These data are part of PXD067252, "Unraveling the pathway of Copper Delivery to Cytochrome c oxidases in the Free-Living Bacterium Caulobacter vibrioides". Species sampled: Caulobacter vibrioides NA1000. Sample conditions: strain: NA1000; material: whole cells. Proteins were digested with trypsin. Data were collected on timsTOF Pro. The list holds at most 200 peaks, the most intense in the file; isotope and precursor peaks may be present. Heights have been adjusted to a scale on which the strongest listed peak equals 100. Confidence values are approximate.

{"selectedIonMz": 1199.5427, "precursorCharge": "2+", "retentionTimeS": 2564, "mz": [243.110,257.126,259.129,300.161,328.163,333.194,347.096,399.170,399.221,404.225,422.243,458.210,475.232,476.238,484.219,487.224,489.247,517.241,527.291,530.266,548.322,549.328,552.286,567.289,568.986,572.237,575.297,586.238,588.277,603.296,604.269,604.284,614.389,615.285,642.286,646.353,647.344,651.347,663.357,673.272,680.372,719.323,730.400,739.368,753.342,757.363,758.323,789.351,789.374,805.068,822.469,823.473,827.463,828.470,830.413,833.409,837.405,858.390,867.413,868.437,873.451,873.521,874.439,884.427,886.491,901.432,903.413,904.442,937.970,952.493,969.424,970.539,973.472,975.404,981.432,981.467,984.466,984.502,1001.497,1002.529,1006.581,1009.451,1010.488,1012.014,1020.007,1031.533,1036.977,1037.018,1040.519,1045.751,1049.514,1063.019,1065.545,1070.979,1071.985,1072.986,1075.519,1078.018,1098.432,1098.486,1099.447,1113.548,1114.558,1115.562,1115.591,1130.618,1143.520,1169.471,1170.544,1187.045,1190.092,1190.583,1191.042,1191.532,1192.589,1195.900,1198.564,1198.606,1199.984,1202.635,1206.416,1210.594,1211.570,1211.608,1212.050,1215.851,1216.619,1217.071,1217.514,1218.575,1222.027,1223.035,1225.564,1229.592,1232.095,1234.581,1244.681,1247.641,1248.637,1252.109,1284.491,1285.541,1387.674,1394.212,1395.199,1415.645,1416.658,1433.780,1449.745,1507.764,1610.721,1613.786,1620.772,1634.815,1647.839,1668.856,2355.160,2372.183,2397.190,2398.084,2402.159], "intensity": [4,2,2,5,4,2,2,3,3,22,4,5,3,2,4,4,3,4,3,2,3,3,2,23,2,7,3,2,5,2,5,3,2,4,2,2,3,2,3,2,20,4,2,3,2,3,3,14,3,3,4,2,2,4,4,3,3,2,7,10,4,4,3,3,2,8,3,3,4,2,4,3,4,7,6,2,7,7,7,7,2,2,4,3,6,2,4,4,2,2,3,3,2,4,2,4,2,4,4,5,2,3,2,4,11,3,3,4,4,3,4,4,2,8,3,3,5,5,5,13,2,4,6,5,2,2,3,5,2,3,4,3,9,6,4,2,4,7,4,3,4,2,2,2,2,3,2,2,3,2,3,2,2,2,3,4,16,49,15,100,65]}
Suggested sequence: NAAAFGADAIVLDADC(cam)C(cam)DPLYR
Confidence in the match: probable, 90%
Elemental formula: C102H156N28O35S2
Monoisotopic mass: 2397.0729 Da
Precursor error: -0.9 ppm
Species: Caulobacter vibrioides
Order not shown by the fragments: N1-A3, G6-A7, D8-A9, I10-V11, D15-C17, P19-R22
Peak annotations: [(257.13, "b3"), (328.16, "b4"), (458.21, "b5-NH3"), (475.23, "b5"), (476.24, "b5 M+1"), (548.32, "y4"), (575.30, "a7"), (603.30, "b7"), (663.36, "y5"), (789.35, "b9"), (884.43, "b10-H2O"), (984.47, "b11-NH3"), (1001.50, "b11"), (1098.43, "y8"), (1098.49, "y20-NH3^2"), (1169.47, "y9"), (1191.04, "prec-NH3^2"), (1211.61, "b13-H2O"), (1229.59, "b13"), (1284.49, "y10"), (2398.08, "prec")]